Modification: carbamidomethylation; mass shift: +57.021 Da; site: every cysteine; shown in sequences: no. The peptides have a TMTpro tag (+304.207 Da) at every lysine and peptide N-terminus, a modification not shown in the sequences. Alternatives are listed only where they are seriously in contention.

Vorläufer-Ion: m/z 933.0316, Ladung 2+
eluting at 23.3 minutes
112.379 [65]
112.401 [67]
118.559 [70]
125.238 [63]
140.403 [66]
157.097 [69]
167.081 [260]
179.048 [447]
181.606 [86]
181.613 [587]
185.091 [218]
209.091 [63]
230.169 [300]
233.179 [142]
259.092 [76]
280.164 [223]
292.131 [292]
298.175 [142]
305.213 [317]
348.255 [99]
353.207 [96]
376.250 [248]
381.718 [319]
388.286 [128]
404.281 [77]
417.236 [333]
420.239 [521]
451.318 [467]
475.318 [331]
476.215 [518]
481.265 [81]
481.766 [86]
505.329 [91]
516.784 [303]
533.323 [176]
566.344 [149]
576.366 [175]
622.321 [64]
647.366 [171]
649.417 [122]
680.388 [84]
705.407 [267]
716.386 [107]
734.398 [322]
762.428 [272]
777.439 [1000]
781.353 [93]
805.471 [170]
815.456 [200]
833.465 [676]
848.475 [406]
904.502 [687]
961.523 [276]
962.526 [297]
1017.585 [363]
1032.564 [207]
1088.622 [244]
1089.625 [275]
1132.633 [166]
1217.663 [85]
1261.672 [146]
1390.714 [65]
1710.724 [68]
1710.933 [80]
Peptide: DINSVAIAPNDK 0.99
Monoisotopic mass: 1864.0551 Da
Precursor error: -3.5 ppm
Bonds covered: 11 of 11
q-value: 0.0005
From protein: Transducin beta-like protein 3 (TBL3, Q12788)
Neutral mass: 1864.049 Da
Stretches of unproven order: none
Peaks accounted for: cleaved tag 305.21; b1 420.24; y1 451.32; a2 505.33; b2 533.32; y2 566.34; b3 647.37; y3 680.39; b4-H2O 716.39; b4 734.40; y4 777.44; a5 805.47; b5-H2O 815.46; b5 833.47; y5 848.48; b6 904.50; b7 1017.59; b8 1088.62; b8 isotope 1089.63

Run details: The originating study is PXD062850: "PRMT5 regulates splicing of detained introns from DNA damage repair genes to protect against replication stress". Organism: Homo sapiens. Sample conditions: material: Merkel cell carcinoma cells. Peptides were generated by digestion with trypsin. Acquisition: HCD on Orbitrap Eclipse.